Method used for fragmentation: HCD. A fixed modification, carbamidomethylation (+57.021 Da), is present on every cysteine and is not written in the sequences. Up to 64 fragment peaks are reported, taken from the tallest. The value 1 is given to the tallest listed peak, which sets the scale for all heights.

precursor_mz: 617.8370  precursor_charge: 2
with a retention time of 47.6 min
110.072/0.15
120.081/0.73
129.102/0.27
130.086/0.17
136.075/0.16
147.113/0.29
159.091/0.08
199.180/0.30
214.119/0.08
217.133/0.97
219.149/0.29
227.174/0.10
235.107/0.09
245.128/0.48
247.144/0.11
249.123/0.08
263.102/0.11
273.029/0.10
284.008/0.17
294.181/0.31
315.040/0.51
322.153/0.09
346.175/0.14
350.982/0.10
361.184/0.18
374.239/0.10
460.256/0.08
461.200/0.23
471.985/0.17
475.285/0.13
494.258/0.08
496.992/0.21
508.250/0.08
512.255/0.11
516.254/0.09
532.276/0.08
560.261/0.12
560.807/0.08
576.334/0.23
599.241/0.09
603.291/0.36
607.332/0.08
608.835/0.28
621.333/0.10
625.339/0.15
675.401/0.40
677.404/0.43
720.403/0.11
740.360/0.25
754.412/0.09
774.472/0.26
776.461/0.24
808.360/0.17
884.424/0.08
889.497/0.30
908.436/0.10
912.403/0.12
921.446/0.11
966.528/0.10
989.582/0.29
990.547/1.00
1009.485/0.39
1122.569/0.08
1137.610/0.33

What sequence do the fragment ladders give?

Precursor neutral mass is 1233.659 Da (m/z 617.8370, charge state 2+).

From the C-terminus, the y series, with water plus one proton (19.018) as its origin:
y1 147.113: +128.095 = K
y3 374.239: +227.126 = perhaps A + R, or L/I + N, or Q + V (order unknown)
y4 475.285: +101.046 = T
y5 576.334: +101.049 = T
y6 675.401: +99.067 = V
y7 774.472: +99.071 = V
y8 889.497: +115.025 = D
y9 990.547: +101.050 = T
y10 1137.610: +147.063 = F
From the final y ion to the whole peptide (MH+): 97.06 = P

b series, N-terminal residue first, counted from a proton (1.007):
b2 245.128: +244.121 = perhaps F + P, or L/I + M (order unknown)
b3 346.175: +101.047 = T
b4 461.200: +115.025 = D

Partial sequence: PFTDVVTT{227.126}K.

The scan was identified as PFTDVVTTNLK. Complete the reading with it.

227.126: NL, 227.127 by calculation
Peptide mass: 1233.661 Da (calculated).

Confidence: 99%
Peak annotations: 120.081 (imm(F)), 129.102 (y1-H2O), 130.086 (y1-NH3), 147.113 (y1), 217.133 (a2), 245.128 (b2), 249.123 (internal-FT), 346.175 (b3), 374.239 (y3), 461.200 (b4), 475.285 (y4), 576.334 (y5), 608.835 (p-H2O²⁺), 675.401 (y6), 774.472 (y7), 889.497 (y8), 990.547 (y9), 1137.610 (y10)